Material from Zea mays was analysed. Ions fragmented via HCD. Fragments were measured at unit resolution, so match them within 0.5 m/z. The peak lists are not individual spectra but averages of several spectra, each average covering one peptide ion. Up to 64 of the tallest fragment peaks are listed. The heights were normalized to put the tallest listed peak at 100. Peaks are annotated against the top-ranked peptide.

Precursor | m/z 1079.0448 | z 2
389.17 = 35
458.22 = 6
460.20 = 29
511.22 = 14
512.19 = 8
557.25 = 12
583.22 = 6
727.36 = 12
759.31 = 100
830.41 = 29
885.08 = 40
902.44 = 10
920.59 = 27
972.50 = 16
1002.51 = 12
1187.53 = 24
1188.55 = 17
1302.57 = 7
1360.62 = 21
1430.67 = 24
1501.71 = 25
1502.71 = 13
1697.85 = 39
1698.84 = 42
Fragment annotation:
- 759.31: y6
- 1698.84: y18 isotope
- 885.08: y19^2+
- 1697.85: y18
- 389.17: b4
- 460.20: b5
- 830.41: y7
- 920.59: y20^2+
- 1501.71: y16
- 1430.67: y15
- 1187.53: y12
- 1188.55: y12 isotope
- 972.50: y9
- 1502.71: y16 isotope
- 727.36: b8
- 557.25: b6
- 1302.57: y13
Sequence: FAVAAPVAAGDSGAAAAPKEEEK
Confidence: 99%
Formula: C94H149N25O33; Backbone bonds with an ion: 11 of 22